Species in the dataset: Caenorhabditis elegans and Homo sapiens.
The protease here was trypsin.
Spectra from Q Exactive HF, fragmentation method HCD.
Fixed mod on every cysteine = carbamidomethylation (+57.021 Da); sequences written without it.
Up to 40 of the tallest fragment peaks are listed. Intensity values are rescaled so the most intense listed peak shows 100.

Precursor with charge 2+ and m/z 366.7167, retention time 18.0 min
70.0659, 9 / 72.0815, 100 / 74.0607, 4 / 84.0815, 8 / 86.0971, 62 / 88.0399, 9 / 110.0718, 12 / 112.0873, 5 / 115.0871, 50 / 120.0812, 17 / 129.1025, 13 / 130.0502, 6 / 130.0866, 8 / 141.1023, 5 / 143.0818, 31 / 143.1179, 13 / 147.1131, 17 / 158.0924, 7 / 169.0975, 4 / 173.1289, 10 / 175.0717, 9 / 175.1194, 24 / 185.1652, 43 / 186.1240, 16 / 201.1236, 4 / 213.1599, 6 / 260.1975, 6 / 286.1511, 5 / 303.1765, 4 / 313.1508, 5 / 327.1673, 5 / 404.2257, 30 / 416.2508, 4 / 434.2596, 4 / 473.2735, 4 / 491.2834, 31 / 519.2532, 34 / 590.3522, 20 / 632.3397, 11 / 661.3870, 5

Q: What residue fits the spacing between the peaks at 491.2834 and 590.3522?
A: The match is valine (V): gap 99.0688, residue mass 99.0684.

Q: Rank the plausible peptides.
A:
1. AAVGSSIK (prob. 99%)

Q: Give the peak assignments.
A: imm(V) = 72.08; imm(K-NH3) = 84.08; imm(L/I) = 86.10; a2 = 115.09; y1-H2O = 129.10; y1-NH3 = 130.09; b2 = 143.08; y1 = 147.11; internal SI-CO = 173.13; internal SS = 175.07; internal SI = 201.12; y2 = 260.20; y4-H2O = 416.25; y4 = 434.26; y5-H2O = 473.27; y5 = 491.28; y6 = 590.35; y7 = 661.39

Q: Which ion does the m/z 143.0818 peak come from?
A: Peak at m/z 143.0818, assigned b2: the first 2 residues (AA), charge 1+.

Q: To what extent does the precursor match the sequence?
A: The theoretical m/z is 366.7162, which gives an error of +1.5 ppm.